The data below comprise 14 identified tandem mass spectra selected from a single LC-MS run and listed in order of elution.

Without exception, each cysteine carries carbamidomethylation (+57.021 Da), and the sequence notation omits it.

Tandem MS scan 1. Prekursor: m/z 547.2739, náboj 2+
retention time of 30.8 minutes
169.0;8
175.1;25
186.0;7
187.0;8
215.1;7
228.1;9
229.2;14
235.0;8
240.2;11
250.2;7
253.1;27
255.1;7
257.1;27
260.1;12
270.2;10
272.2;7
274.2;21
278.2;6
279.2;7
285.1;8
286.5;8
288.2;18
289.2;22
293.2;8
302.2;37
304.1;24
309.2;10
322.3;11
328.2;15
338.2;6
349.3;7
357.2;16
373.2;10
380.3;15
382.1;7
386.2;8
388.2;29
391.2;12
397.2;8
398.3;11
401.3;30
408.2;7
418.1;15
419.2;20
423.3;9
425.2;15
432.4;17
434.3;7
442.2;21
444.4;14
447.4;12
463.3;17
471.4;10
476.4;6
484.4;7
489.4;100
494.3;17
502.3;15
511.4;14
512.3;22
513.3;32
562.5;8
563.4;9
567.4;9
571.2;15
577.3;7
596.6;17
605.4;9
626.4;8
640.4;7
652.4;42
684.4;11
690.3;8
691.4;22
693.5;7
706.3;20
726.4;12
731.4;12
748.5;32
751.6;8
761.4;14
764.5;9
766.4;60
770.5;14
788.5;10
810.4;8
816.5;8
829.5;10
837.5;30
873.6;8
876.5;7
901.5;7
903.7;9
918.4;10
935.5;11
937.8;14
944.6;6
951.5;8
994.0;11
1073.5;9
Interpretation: AANANYTVNR (confidence 0.99)
Marked peaks: y1 at 175.1 | a3 at 229.2 | b3-NH3 at 240.2 | b3 at 257.1 | y2-NH3 at 272.2 | y2 at 289.2 | b4 at 328.2 | y3 at 388.2 | y7^2 at 419.2 | b5-NH3 at 425.2 | b5 at 442.2 | y8^2 at 476.4 | y4 at 489.4 | b6 at 605.4 | y5 at 652.4 | b7 at 706.3 | y6 at 766.4 | y7 at 837.5 | b9-H2O at 901.5 | y8 at 951.5

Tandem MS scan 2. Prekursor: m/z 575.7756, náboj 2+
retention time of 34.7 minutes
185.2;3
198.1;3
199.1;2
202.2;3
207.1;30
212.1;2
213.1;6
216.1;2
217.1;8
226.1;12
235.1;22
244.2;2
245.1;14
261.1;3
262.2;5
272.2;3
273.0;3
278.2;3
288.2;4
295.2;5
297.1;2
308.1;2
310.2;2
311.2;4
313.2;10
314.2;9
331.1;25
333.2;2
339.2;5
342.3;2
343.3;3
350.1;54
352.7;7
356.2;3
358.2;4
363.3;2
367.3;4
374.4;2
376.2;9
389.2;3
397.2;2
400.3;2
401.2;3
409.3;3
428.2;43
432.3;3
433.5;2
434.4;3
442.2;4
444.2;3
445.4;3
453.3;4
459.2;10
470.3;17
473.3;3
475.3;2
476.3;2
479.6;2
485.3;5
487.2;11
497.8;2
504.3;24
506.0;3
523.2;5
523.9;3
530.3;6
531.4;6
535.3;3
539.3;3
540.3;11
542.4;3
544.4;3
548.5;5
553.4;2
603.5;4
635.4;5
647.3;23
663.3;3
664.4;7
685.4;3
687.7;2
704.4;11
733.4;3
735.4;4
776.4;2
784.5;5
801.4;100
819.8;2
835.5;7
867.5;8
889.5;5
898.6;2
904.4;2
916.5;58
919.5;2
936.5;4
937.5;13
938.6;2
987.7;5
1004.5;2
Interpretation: YADPTVQNDK (confidence 0.99)
Marked peaks: a2 at 207.1 | b2-H2O at 217.1 | b2 at 235.1 | y2-H2O at 244.2 | y2-NH3 at 245.1 | y2 at 262.2 | b3 at 350.1 | y3-H2O at 358.2 | y3 at 376.2 | y4-NH3 at 487.2 | y4 at 504.3 | b5-H2O at 530.3 | b6 at 647.3 | y6 at 704.4 | y7-NH3 at 784.5 | y7 at 801.4 | b8 at 889.5 | y8 at 916.5 | b9 at 1004.5

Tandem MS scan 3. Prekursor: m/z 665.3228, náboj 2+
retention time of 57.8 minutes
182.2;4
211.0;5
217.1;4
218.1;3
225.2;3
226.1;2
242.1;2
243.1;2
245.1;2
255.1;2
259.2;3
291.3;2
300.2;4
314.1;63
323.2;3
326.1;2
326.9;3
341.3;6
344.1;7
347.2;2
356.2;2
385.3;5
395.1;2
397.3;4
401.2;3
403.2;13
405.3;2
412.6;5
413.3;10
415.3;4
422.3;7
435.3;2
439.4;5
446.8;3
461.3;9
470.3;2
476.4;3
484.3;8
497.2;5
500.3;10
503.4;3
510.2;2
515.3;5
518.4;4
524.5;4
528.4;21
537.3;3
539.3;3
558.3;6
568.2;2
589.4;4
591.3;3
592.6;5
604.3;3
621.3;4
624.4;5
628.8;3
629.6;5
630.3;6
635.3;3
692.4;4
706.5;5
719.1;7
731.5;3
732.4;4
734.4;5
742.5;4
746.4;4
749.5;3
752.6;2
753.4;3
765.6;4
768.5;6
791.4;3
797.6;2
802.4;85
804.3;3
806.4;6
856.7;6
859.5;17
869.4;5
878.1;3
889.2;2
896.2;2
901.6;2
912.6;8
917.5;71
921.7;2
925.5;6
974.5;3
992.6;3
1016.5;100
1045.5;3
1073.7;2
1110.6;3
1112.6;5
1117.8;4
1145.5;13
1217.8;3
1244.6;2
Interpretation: ALEVDPNDEEAK (confidence 0.90)
Marked peaks: b3 at 314.1 | y3 at 347.2 | a4 at 385.3 | b4 at 413.3 | y4 at 476.4 | a5 at 500.3 | b5 at 528.4 | y5 at 591.3 | y7 at 802.4 | y8 at 917.5 | y9 at 1016.5 | b10 at 1112.6 | y10 at 1145.5

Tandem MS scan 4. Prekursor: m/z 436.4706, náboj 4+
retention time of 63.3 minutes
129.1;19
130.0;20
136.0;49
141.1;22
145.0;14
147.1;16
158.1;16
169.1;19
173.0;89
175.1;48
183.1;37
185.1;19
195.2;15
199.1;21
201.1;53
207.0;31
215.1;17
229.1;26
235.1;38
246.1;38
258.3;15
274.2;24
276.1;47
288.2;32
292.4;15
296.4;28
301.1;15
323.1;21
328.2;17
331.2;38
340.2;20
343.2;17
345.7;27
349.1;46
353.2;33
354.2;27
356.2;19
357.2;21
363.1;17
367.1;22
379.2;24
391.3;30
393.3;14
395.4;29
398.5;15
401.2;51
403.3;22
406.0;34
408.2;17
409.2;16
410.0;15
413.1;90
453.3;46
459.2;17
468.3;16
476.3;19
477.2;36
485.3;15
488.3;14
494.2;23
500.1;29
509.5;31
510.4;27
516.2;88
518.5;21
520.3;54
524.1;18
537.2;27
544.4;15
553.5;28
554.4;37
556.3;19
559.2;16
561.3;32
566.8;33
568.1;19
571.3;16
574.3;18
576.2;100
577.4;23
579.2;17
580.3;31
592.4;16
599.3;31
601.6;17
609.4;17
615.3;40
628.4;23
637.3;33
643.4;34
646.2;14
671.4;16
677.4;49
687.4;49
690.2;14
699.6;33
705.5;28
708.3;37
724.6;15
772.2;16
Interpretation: QTHQTELDLTYHTR (confidence 0.99)
Marked peaks: imm. Y at 136.0 | y1 at 175.1 | y2 at 276.1 | b6^2 at 363.1 | b3 at 367.1 | y3 at 413.1 | y7^2 at 453.3 | b8^2 at 477.2 | y8^2 at 509.5 | y4-NH3 at 559.2 | y9^2 at 574.3 | y4 at 576.2 | y4 M+1 at 577.4 | y5 at 677.4

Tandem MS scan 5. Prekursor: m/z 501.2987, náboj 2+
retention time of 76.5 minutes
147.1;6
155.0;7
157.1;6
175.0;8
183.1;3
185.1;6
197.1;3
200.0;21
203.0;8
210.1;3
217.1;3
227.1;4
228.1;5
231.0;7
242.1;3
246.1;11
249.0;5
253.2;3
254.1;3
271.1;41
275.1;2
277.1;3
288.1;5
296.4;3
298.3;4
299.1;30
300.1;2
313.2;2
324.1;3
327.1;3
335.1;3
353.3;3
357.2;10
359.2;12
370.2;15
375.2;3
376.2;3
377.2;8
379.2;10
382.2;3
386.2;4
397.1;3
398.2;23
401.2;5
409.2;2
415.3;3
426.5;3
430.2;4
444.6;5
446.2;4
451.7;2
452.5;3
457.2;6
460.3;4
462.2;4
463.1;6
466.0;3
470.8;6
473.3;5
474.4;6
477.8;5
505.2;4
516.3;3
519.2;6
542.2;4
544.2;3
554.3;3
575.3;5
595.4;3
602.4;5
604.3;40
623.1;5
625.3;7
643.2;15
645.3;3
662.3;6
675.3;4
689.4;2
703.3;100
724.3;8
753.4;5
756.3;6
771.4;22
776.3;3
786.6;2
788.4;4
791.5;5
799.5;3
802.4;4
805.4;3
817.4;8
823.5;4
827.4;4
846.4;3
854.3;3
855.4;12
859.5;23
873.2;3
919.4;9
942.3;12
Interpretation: AAGVVVQMVK (confidence 0.99)
Marked peaks: y1 at 147.1 | b3 at 200.0 | y2-H2O at 228.1 | y2 at 246.1 | a4 at 271.1 | b4 at 299.1 | y3-H2O at 359.2 | a5 at 370.2 | y3 at 377.2 | b5 at 398.2 | y4 at 505.2 | y5 at 604.3 | b7 at 625.3 | y6 at 703.3 | b8 at 756.3 | y7 at 802.4 | b9 at 855.4 | y8 at 859.5

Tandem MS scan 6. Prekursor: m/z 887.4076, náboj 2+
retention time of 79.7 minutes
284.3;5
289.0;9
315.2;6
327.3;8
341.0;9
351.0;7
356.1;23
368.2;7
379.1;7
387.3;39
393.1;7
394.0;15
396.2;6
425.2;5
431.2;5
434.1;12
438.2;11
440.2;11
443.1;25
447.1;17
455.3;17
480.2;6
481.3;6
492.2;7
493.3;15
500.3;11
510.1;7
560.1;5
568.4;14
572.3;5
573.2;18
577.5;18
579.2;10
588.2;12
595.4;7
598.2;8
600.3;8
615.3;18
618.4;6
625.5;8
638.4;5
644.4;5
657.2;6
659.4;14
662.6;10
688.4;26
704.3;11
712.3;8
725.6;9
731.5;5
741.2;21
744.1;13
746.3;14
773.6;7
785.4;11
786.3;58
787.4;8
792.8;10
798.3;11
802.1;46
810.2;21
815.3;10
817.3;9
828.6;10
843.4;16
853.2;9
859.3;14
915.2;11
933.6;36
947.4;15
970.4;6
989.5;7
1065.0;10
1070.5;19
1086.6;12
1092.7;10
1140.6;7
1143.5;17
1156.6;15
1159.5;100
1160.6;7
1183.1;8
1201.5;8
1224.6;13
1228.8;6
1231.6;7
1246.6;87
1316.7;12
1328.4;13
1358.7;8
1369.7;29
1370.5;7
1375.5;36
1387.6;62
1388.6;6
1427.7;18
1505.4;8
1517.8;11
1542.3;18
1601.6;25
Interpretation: TAPEESPEFVNGEPDR (confidence 0.99)
Marked peaks: y3 at 387.3 | a5 at 500.3 | b5-H2O at 510.1 | y5 at 573.2 | b6-NH3 at 598.2 | b6 at 615.3 | y12^2 at 688.4 | b7 at 712.3 | y7 at 786.3 | y7 M+1 at 787.4 | y8 at 933.6 | b9-H2O at 970.4 | y10 at 1159.5 | y10 M+1 at 1160.6 | b11 at 1201.5 | y11 at 1246.6 | y12-NH3 at 1358.7 | b13-H2O at 1369.7 | y12 at 1375.5 | b13 at 1387.6 | b13 M+1 at 1388.6 | y14 at 1601.6

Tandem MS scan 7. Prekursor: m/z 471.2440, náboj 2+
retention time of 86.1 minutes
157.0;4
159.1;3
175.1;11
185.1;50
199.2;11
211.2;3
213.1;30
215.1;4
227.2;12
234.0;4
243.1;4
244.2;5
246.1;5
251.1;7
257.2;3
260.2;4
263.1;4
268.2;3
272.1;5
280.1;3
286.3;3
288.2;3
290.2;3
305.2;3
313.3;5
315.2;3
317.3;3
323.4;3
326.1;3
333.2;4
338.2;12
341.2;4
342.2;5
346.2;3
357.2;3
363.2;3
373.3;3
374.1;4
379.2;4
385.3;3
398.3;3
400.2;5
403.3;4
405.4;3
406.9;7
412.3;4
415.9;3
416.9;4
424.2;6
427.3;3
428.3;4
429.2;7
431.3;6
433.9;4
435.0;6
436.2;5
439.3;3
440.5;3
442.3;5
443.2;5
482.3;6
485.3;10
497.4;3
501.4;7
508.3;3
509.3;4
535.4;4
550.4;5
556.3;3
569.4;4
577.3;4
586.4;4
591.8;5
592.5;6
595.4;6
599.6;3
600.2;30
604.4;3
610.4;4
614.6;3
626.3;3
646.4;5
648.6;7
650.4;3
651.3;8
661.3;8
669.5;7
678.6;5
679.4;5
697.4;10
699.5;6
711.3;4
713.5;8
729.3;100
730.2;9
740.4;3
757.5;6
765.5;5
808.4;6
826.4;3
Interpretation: VIEDFYR (confidence 0.99)
Marked peaks: y1 at 175.1 | a2 at 185.1 | b2 at 213.1 | y2 at 338.2 | b3 at 342.2 | b4-H2O at 439.3 | y3 at 485.3 | y4 at 600.2 | b5 at 604.4 | y5 at 729.3 | y5 M+1 at 730.2

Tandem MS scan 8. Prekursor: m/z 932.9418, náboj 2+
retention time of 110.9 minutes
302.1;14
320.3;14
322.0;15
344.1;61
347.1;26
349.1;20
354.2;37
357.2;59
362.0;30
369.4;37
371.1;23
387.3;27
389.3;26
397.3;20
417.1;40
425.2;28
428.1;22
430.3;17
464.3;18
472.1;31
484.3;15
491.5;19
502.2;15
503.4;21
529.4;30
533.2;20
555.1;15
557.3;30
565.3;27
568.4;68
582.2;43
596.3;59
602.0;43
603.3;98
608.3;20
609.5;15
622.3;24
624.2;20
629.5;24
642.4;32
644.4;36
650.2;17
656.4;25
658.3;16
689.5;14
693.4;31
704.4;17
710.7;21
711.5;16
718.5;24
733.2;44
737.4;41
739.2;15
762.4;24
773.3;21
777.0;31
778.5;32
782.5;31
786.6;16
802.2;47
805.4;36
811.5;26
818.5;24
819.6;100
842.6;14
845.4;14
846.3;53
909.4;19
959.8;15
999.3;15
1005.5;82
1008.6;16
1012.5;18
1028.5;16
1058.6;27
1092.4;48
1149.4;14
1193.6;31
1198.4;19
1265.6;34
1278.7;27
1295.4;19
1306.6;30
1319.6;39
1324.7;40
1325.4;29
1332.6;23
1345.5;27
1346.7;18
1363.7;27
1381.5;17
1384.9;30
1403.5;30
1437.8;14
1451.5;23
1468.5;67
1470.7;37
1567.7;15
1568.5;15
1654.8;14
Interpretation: LPSVSSTTSWTDADGNAR (confidence 0.99)
Marked peaks: b4 at 397.3 | y4 at 417.1 | b5 at 484.3 | y9^2 at 503.4 | y6 at 603.3 | y7 at 718.5 | b8 at 773.3 | y8 at 819.6 | y9 at 1005.5 | b10-H2O at 1028.5 | y10 at 1092.4 | y11 at 1193.6 | y13 at 1381.5 | y14-NH3 at 1451.5 | y14 at 1468.5 | y15 at 1567.7 | y16 at 1654.8

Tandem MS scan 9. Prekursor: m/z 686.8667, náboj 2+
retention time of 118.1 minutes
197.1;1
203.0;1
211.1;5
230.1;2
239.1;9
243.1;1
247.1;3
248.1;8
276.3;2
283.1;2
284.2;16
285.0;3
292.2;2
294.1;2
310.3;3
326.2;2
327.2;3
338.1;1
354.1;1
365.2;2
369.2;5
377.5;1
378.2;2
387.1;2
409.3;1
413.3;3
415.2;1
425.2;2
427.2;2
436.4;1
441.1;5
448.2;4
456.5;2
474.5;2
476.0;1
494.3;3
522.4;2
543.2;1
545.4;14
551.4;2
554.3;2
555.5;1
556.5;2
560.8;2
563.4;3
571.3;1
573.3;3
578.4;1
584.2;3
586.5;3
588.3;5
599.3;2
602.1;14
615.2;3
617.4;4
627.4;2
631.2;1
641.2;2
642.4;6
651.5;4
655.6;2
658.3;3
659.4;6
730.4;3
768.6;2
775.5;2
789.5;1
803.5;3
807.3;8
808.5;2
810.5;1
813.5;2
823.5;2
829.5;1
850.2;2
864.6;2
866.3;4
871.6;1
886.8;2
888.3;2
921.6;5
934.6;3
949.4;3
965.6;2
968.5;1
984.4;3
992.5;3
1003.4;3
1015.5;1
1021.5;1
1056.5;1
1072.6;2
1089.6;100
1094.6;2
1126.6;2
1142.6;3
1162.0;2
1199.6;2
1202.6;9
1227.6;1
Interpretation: AVIPANMLDAETK (confidence 0.99)
Marked peaks: y2 at 248.1 | b3 at 284.2 | y4 at 448.2 | y10^2 at 545.4 | y5 at 563.4 | y11^2 at 602.1 | y12^2 at 651.5 | y6-H2O at 658.3 | y6-NH3 at 659.4 | y8 at 921.6 | y9 at 992.5 | y10 at 1089.6 | y11 at 1202.6

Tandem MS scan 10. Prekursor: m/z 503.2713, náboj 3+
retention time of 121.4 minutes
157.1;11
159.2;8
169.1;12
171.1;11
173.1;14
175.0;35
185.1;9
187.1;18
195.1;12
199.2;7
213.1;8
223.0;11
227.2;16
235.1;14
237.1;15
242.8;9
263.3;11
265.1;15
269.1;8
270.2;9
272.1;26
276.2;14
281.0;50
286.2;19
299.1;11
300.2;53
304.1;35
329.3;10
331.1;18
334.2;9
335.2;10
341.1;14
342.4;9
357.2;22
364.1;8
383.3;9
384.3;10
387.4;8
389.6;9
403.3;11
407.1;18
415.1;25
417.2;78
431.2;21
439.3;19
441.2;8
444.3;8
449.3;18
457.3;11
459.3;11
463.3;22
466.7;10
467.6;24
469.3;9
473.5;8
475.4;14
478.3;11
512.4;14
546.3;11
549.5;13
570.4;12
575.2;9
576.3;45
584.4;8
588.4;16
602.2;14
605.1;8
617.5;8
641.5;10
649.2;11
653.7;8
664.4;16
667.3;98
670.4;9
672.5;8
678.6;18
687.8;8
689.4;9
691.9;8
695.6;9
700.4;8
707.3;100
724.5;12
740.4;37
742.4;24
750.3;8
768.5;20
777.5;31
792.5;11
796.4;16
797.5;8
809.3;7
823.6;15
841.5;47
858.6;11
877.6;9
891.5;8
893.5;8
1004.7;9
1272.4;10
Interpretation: VGLHLGYTYSLER (confidence 0.99)
Marked peaks: b2 at 157.1 | y1 at 175.0 | b3 at 270.2 | y2-H2O at 286.2 | y2 at 304.1 | y3 at 417.2 | y7^2 at 466.7 | b10^2 at 546.3 | y5 at 667.3 | b7 at 740.4 | y6-H2O at 750.3 | y6 at 768.5 | b8 at 841.5

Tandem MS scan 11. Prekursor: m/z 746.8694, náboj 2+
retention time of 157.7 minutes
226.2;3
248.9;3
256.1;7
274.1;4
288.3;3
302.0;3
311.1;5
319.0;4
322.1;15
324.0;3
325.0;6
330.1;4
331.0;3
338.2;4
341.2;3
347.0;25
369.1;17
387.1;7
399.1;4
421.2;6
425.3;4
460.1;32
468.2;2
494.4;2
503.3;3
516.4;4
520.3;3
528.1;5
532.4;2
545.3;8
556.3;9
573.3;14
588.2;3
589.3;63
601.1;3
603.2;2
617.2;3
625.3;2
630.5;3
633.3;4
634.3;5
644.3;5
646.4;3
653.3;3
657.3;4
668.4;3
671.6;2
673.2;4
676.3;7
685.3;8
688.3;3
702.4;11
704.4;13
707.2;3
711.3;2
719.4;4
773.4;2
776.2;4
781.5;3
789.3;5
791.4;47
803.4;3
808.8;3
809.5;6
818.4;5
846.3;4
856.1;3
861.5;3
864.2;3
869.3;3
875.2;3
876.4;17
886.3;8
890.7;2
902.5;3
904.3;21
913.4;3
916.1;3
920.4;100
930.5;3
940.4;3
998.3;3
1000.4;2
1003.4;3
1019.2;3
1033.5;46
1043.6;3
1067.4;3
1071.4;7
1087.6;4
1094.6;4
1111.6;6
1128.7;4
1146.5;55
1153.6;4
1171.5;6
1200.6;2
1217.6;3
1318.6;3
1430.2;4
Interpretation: WCLIESDPAVFR (confidence 0.99)
Marked peaks: a2 at 319.0 | y2 at 322.1 | b2 at 347.0 | y3 at 421.2 | b3 at 460.1 | a4 at 545.3 | b4-NH3 at 556.3 | b4 at 573.3 | y5 at 589.3 | b5-NH3 at 685.3 | b5 at 702.4 | y6 at 704.4 | y7-H2O at 773.4 | b6 at 789.3 | y7 at 791.4 | a7 at 876.4 | b7-H2O at 886.3 | b7 at 904.3 | y8 at 920.4 | y9 at 1033.5 | y10 at 1146.5 | b10-H2O at 1153.6 | b10 at 1171.5 | b11 at 1318.6

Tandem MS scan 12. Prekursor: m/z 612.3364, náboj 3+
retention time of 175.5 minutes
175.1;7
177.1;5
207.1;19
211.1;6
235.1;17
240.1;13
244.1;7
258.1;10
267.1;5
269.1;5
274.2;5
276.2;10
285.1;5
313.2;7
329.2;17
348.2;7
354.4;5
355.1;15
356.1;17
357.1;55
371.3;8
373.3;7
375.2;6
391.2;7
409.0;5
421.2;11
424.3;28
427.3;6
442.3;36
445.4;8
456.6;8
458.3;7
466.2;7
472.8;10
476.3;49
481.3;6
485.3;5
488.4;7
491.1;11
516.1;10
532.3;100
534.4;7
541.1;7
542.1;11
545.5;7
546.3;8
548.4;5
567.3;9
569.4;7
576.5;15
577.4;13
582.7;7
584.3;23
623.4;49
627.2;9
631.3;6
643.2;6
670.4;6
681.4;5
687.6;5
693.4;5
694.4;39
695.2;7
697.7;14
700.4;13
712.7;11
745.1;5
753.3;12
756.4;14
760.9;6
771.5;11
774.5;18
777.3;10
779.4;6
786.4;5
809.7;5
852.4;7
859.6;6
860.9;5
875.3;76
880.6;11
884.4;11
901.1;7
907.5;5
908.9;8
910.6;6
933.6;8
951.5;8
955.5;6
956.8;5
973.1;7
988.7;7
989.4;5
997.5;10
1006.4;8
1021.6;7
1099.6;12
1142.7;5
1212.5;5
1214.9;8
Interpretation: GTVAIGSGLQAWAFSLTR (confidence 0.99)
Marked peaks: y1 at 175.1 | b3-H2O at 240.1 | b3 at 258.1 | y2 at 276.2 | b4 at 329.2 | y3-H2O at 371.3 | b5-H2O at 424.3 | b5 at 442.3 | y4-H2O at 458.3 | y4 at 476.3 | b6-H2O at 481.3 | y5 at 623.4 | y6 at 694.4 | y13^2 at 697.7 | b9 at 756.4 | b16-H2O^2 at 771.5 | y7 or y17-H2O^2 at 880.6 | b10 at 884.4 | y8 at 951.5 | b11 at 955.5

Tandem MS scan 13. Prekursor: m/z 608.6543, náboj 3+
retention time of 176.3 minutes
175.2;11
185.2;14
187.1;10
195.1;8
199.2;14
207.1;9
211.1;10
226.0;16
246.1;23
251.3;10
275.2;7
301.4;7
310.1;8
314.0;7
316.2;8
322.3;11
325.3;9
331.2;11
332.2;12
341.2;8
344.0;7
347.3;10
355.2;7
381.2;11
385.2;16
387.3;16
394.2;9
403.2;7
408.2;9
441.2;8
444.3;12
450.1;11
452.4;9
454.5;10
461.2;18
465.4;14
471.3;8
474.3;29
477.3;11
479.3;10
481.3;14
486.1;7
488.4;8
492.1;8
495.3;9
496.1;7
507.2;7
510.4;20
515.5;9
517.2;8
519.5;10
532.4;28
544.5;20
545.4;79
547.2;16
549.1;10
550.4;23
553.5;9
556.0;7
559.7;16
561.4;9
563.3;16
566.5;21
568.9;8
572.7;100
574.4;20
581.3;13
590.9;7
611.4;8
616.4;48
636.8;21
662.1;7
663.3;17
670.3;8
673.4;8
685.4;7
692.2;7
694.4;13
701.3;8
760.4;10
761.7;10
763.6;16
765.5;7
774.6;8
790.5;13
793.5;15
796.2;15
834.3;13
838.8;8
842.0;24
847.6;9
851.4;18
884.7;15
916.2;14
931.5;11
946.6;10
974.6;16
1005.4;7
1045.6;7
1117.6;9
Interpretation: FSNPSEQIASFAASIVR (confidence 0.99)
Marked peaks: y1 at 175.2 | b3-NH3 at 332.2 | y3 at 387.3 | b8^2 or y9-H2O^2 at 452.4 | y9^2 at 461.2 | y4 at 474.3 | y5 at 545.4 | y6 at 616.4 | y7 at 763.6 | y16^2 at 838.8 | b9 at 974.6

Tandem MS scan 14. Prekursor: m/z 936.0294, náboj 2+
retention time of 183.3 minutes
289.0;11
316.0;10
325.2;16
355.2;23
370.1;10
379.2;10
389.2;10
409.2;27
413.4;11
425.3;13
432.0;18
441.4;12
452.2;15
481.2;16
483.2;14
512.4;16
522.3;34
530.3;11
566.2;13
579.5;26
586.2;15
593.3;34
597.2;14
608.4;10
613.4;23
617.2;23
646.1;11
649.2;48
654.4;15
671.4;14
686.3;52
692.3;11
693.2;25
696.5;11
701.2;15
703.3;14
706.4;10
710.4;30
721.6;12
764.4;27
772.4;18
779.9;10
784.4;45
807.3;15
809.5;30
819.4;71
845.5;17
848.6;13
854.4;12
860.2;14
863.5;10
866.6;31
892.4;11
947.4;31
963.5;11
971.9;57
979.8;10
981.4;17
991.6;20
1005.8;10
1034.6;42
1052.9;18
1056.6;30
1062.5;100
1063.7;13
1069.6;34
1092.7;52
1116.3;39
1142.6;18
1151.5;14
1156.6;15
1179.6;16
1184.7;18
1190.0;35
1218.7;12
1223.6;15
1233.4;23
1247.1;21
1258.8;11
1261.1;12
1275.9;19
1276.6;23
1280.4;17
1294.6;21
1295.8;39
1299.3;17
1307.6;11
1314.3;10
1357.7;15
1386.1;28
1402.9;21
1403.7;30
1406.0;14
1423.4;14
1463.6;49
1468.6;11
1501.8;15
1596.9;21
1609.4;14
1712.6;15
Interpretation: AVAIIGAGGVGSVVAEMLTR (confidence 0.99)
Marked peaks: b4 at 355.2 | y3 at 389.2 | y5 at 649.2 | y6-NH3 at 703.3 | b9 at 710.4 | b10 at 809.5 | y7 at 819.4 | b11 at 866.6 | b13-H2O at 1034.6 | y10 at 1062.5 | y10 M+1 at 1063.7 | y12 at 1218.7 | y15 at 1403.7

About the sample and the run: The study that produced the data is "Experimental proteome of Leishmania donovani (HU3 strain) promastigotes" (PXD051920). Sample origin: Leishmania donovani. Recorded for this sample: strain: HU3; material: promastigote cells; time: mid-logarithmic growth phase; medium: RPMI with 10% fetal bovine serum and hemin. Protease for the digest: trypsin. Which instrument? LTQ Orbitrap Velos. Fragment tolerance: 0.5 m/z.